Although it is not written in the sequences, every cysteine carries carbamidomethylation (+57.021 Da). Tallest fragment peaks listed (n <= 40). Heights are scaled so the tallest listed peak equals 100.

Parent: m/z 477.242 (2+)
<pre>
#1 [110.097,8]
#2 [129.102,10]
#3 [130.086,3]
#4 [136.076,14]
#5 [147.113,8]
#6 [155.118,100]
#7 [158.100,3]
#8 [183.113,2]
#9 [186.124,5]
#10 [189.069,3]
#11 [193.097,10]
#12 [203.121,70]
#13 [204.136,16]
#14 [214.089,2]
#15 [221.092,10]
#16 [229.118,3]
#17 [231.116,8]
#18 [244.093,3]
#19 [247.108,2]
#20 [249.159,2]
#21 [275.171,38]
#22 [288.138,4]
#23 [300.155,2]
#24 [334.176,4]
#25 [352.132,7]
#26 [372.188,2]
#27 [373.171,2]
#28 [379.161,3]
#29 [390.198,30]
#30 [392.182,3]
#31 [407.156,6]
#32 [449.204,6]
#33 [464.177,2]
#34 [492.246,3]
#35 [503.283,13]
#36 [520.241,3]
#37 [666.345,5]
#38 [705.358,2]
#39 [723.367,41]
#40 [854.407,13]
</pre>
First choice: VMGYIDAGK
Confidence in the match: 99%
Matched intensity: 71% | Cleavages seen: 8 of 8
Ions assigned:
y1: 147.113
y2: 204.136
y3: 275.171
y4: 390.198
y5: 503.283
y6: 666.345
y7: 723.367
y8: 854.407
b2: 231.116
b3: 288.138
y1-H2O: 129.102
y1-NH3: 130.086
y2-H2O: 186.124
y4-H2O: 372.188
y4-NH3: 373.171
y7-H2O: 705.358
a2: 203.121
internal MG: 189.069
internal GY-CO: 193.097
internal GY: 221.092
internal ID: 229.118
internal DAG: 244.093
internal IDA: 300.155
internal GYI: 334.176
internal MGY: 352.132
internal YID: 392.182
internal GYID: 449.204
imm. Y: 136.076

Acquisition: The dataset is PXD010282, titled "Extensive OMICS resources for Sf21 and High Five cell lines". Species listed for the study: Spodoptera frugiperda and Trichoplusia ni. Recorded for this sample: strain: Sf21; material: cells; extract: tryptic peptides, high pH reversed-phase prefractionated; method: MaxQuant Andromeda peak list, HCD FTMS. Digestion of the proteins employed trypsin. Fragment m/z values are singly charged equivalents where a charge could be assigned, and as recorded otherwise.